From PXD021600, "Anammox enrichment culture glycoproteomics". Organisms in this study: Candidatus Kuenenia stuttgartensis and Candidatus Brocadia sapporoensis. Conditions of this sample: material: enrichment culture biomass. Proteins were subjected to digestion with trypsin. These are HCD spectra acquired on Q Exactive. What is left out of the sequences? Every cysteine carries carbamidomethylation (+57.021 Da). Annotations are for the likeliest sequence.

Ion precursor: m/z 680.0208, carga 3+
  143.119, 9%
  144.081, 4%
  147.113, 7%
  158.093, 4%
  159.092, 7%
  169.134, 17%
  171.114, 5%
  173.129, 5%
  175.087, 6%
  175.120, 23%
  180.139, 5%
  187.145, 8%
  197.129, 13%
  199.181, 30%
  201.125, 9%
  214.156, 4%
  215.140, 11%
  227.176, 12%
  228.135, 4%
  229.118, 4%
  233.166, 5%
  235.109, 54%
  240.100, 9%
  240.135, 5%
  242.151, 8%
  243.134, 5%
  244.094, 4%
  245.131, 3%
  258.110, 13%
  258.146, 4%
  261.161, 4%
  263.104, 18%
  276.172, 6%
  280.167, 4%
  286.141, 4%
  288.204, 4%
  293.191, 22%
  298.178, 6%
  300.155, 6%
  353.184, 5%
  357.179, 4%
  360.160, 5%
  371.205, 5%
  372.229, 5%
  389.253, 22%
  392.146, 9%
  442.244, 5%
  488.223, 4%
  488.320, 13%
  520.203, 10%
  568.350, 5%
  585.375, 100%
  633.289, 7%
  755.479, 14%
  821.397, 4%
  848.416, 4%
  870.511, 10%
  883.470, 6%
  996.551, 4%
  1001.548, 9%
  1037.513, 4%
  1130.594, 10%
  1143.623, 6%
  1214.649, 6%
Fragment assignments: y1 +R (175.120), y2 +I (288.204), y3 +T (389.253), y4 +V (488.320), y5 +P (585.375), y5^2 (293.191), y7 +GL (755.479), y8 +D (870.511), y9 +M (1001.548), y10 +E (1130.594), b2 +DF (263.104), b3 +E (392.146), b4 +Q (520.203), b5 +I (633.289), y1-NH3 (158.093), y3-NH3 (372.229), y5-NH3 (568.350), a2 (235.109), GL-CO internal (143.119), PV-CO internal (169.134), GL internal (171.114), VT-CO internal (173.129), TI-CO internal (187.145), PV internal (197.129), VT internal (201.125), QI-CO internal (214.156), TI internal (215.140), IF-CO internal (233.166), EQ-H2O internal (240.100), KE-H2O internal (240.135), QI internal (242.151), EQ internal (258.110), KE internal (258.146), IF internal (261.161), FK internal (276.172), PVT-H2O internal (280.167), DGL internal (286.141), PVT internal (298.178)
Best match: DFEQIFKEMDGLPVTIR
Posterior probability: 99%
PTMs: none; Molecular formula: C92H144N22O28S; Calculated monoisotopic mass: 2037.0241 Da; Cleavages seen: 13 of 16; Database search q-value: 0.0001; Source protein: Pyruvate, phosphate dikinase (ppsA, Q1Q177); Protein's organism: Kuenenia stuttgartiensis